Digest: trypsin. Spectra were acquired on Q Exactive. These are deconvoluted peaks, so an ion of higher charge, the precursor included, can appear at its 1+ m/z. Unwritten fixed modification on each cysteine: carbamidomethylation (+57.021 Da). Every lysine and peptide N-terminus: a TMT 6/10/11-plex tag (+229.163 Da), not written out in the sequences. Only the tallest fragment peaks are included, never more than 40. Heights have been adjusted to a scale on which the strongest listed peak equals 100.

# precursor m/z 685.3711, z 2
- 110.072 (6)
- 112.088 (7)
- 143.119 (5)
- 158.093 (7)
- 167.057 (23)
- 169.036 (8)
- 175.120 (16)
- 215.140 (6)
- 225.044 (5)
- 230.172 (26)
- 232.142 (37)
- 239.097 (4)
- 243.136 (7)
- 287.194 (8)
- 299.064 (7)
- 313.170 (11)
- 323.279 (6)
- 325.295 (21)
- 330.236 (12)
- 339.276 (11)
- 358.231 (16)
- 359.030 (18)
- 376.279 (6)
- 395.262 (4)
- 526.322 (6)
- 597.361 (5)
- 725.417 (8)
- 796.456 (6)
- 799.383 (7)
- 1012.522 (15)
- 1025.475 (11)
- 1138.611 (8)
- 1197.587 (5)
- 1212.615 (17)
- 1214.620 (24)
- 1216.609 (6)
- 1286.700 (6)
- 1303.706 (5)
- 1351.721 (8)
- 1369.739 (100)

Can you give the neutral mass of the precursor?
1368.728 Da, calculated as (m/z − 1.00728) × 2.

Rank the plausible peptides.
GAPAAQAVGADGR (99%)

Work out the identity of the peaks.
175.120 y1 +R
232.142 y2 +G
1012.522 y11
287.194 b1 +G
358.231 b2 +A
526.322 b4 +PA
597.361 b5 +A
725.417 b6 +Q
796.456 b7 +A
1138.611 b11
158.093 y1-NH3
330.236 a2
1369.739 precursor
112.088 imm R-NH3
230.172 tag ion

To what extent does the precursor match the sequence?
m/z calculated: 685.3729. Resulting error: -2.6 ppm.

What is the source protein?
Flp pilus assembly protein, secretin (cpaC2, Q0K4T8), residues 432 to 444.

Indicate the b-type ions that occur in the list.
b1, b2, b4, b5, b6, b7 and b11.